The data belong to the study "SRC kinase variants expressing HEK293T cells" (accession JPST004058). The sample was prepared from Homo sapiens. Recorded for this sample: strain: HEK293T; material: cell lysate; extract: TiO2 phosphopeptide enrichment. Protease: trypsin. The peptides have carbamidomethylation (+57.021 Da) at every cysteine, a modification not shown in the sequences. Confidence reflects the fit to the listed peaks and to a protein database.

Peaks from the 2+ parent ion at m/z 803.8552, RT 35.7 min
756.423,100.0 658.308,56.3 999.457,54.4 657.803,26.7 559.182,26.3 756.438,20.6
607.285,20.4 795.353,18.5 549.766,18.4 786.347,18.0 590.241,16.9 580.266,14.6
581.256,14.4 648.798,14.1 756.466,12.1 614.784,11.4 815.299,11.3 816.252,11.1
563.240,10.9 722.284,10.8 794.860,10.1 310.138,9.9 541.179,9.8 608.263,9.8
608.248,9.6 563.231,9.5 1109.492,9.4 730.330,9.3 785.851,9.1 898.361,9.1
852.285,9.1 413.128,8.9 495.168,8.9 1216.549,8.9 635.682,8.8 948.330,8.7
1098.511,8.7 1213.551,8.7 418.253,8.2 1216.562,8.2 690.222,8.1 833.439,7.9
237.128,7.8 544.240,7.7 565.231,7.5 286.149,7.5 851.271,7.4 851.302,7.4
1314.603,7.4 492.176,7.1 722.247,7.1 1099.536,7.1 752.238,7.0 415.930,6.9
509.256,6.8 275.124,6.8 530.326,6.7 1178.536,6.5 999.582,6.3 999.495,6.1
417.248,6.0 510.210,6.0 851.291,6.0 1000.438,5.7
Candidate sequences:
1) EYTDVY[+79.9663]PEIIER - firm, 99%
Elemental formula: C69H104N15O27P; Error: -0.3 ppm; Order not fixed by the main ion series: E1-Y2, I10-R12
Fragment assignments: y2-H2O = 286.149; y3 = 417.248; y4 = 530.326; y8++ = 549.766; int TDVY[+79.9663] = 559.182; a5 = 580.266; b5-H2O = 590.241; y9++ = 607.285; b5 = 608.263; y10-H2O++ = 648.798; y10++ = 657.803; y11-H2O++ = 730.330; y6 = 756.423; prec-H2O++ = 794.860; prec-NH3++ = 795.353; b6 = 851.291; b7 = 948.330; y7 = 999.457; y8 = 1098.511; y9 = 1213.551; y10 = 1314.603